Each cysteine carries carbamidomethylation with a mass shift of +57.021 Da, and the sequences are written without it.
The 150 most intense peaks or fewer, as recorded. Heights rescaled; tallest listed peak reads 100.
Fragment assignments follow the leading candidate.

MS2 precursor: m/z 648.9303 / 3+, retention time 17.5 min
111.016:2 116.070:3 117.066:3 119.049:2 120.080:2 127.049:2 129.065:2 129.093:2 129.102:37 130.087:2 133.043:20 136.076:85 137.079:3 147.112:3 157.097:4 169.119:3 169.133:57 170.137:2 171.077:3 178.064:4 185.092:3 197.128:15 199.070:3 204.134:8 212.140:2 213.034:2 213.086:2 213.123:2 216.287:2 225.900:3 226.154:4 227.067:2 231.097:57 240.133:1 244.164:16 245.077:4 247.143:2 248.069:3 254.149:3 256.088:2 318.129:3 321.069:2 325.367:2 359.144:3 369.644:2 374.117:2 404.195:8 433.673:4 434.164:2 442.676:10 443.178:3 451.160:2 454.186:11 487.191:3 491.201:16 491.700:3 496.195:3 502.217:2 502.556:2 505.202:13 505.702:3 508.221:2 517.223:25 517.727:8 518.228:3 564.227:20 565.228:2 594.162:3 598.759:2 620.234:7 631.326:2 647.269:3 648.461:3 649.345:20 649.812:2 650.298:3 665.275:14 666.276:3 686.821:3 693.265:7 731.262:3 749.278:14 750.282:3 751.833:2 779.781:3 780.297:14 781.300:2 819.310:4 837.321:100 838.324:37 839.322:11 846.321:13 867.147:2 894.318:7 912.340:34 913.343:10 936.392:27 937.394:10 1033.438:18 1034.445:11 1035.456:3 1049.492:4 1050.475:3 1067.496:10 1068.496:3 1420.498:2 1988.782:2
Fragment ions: 837.32 is y(7); 136.08 is imm Y; 169.13 is PV-CO internal; 838.32 is y(7) iso1; 129.10 is y(1)-H2O; 912.34 is b(7); 936.39 is y(8); 517.22 is y(9)++; 564.23 is y(4); 133.04 is imm C(cam); 1033.44 is y(9); 244.16 is y(2); 197.13 is PV internal; 780.30 is y(6); 749.28 is b(6); 505.20 is b(4); 1034.45 is y(9) iso1; 839.32 is y(7) iso2; 913.34 is b(7) iso1; 937.39 is y(8) iso1; 404.20 is y(3); 517.73 is y(9)++ iso1; 620.23 is b(5); 693.27 is y(5); 894.32 is b(7)-H2O; 226.15 is y(2)-H2O; 245.08 is ED internal; 819.31 is y(7)-H2O; 157.10 is VG internal; 248.07 is b(2); 137.08 is imm Y iso1; 518.23 is y(9)++ iso2; 731.26 is b(6)-H2O; 254.15 is PVG internal; 147.11 is y(1); 750.28 is b(6) iso1; 359.14 is b(3)-NH3; 487.19 is b(4)-H2O; 1035.46 is y(9) iso2; 496.20 is b(8)-H2O++; 170.14 is PV-CO internal iso1; 374.12 is EDE internal; 508.22 is y(9)-H2O++; 565.23 is y(4) iso1; 321.07 is CC internal; 598.76 is y(10)++; 227.07 is ED-H2O internal; 781.30 is y(6) iso1; 130.09 is y(1)-NH3
Matches:
#1 SCKEDEYPVGSECCPK (firm)
Calculated monoisotopic mass: 1943.7700 Da
Precursor error: -0.5 ppm
Protein: Tumor necrosis factor receptor superfamily member 14 (TNFRSF14, Q92956)
Position in protein: 41-56
Protein's organism: Homo sapiens
Residues whose order the peaks leave open: S1-C2, K3-E4

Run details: Species sampled: Homo sapiens. Conditions of this sample: material: urine; clinical group: healthy; extract: protein fraction (ultrafiltration retentate, digested); fraction: fraction 6; method: LC-MS/MS, Q Exactive. Peptide fragmentation: HCD.